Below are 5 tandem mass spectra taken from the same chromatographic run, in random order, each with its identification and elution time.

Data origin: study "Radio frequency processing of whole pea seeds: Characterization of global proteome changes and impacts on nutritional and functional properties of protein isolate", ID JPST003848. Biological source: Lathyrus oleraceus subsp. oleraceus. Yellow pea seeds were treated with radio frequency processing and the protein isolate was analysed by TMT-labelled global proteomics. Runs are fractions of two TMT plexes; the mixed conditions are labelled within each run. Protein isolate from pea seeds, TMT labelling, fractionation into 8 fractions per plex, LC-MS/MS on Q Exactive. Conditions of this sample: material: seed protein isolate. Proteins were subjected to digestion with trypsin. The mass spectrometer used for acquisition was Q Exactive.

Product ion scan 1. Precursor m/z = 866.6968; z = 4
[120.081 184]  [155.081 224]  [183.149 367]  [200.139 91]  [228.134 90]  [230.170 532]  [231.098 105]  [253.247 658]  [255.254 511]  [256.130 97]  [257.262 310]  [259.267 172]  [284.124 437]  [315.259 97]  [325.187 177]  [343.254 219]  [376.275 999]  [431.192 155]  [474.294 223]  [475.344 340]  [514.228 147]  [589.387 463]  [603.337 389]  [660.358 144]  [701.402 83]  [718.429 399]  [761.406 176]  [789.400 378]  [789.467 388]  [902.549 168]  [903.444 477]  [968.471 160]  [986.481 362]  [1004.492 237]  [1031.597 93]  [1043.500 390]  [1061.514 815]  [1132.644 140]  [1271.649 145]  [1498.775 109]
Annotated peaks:
y1	376.275
y2	475.344
y3	589.387
y4	718.429
y5	789.467
y6	902.549
y7	1031.597
y8	1132.644
b1	343.254
b2	474.294
b3	603.337
b4	660.358
b5	789.400
b6	903.444
b7	1004.492
b8	1061.514
b10	1271.649
b12	1498.775
y4-17	701.402
b7-18	986.481
b8-18	1043.500
a1	315.259
a5	761.406
GP internal	155.081
IN-28 internal	200.139
IN internal	228.134
TE internal	231.098
TGP internal	256.130
PGE internal	284.124
PIN internal	325.187
PGEF internal	431.192
imm(F)	120.081
intact tag	230.170
Ranked matches:
* (+229.16)-LMEGENTGPINIGNPGEFTMTELAENVK(+229.16) | 99%
tR = 86.3 min

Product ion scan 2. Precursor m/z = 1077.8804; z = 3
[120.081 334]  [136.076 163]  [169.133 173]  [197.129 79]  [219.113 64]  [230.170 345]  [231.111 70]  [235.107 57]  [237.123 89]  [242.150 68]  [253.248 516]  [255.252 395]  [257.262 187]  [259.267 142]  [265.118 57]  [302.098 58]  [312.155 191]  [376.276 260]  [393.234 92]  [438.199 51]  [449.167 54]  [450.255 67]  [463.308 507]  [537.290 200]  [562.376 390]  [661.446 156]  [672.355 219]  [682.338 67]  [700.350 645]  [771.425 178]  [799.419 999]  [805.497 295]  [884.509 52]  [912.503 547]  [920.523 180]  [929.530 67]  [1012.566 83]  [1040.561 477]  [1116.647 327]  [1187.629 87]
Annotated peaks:
y1	376.276
y2	463.308
y3	562.376
y4	661.446
y6	805.497
y7	920.523
y9	1116.647
b1	393.234
b2	450.255
b3	537.290
b4	700.350
b5	799.419
b6	912.503
b7	1040.561
b8	1187.629
b4-18	682.338
a4	672.355
a5	771.425
a6	884.509
a7	1012.566
PV-28 internal	169.133
PV internal	197.129
FA internal	219.113
TY-28 internal	237.123
LQ internal	242.150
TY internal	265.118
ADD internal	302.098
DPV internal	312.155
FADD internal	449.167
imm(F)	120.081
imm(Y)	136.076
intact tag	230.170
Ranked matches:
* (+229.16)-YGSYVLQFADDFTYTDPVDGSVVSK(+229.16) | 99%
tR = 90.2 min

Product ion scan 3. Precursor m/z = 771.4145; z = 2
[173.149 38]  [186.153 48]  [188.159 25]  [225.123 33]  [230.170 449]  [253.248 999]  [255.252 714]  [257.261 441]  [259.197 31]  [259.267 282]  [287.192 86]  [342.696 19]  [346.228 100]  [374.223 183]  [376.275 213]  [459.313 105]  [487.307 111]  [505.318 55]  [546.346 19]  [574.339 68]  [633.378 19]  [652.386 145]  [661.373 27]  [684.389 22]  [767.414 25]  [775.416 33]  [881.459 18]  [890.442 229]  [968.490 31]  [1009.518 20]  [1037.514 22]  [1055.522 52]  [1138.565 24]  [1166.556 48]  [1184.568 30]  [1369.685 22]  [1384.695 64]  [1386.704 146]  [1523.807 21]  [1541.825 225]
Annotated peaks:
y1	376.275
y2	505.318
y3	652.386
y4	767.414
y5	881.459
y6	968.490
y7	1055.522
b1	287.192
b2	374.223
b3	487.307
b4	574.339
b5	661.373
b6	775.416
b7	890.442
b8	1037.514
b9	1166.556
a1	259.197
a2	346.228
a3	459.313
a4	546.346
a5	633.378
a8	1009.518
a9	1138.565
precursor	1541.825
intact tag	230.170
Ranked matches:
* (+229.16)-GSISSNDFEK(+229.16) | 99%
tR = 41.6 min

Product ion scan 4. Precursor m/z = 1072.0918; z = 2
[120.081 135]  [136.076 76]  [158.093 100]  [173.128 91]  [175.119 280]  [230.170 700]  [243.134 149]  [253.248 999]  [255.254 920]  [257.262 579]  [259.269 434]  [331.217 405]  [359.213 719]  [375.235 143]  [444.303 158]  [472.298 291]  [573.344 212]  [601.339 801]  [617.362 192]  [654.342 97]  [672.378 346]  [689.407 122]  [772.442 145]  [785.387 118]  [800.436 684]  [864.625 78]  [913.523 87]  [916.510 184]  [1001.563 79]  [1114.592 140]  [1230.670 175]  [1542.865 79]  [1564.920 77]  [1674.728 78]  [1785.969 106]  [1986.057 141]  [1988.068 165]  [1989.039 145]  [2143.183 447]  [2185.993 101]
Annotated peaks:
y1	175.119
y3	375.235
y5	617.362
y8	916.510
y11	1230.670
b1	359.213
b2	472.298
b3	601.339
b4	672.378
b5	800.436
b6	913.523
b8	1114.592
y1-17	158.093
a1	331.217
a2	444.303
a3	573.344
a5	772.442
precursor	2143.183
LE internal	243.134
intact tag	230.170
Ranked matches:
* (+229.16)-ELEAQISNLGLELESLR | 99%
tR = 84.8 min

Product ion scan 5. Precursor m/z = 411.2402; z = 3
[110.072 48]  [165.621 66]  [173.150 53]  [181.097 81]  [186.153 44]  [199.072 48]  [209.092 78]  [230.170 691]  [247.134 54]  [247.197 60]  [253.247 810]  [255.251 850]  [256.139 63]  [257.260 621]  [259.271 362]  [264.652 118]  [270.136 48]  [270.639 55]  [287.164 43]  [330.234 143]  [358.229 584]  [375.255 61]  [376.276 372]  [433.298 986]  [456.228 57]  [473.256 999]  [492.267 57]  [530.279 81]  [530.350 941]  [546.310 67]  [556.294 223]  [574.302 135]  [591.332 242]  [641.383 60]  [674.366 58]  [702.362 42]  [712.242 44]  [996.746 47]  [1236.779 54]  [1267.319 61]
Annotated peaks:
y1	376.276
y2	433.298
y3	530.350
b1	358.229
b2	473.256
b3	574.302
b4	702.362
y4-17	641.383
b2-17	456.228
b3-18	556.294
a1	330.234
a3	546.310
a4	674.366
intact tag	230.170
Ranked matches:
* (+229.16)-QDTQPGK(+229.16) | 99%
tR = 20.7 min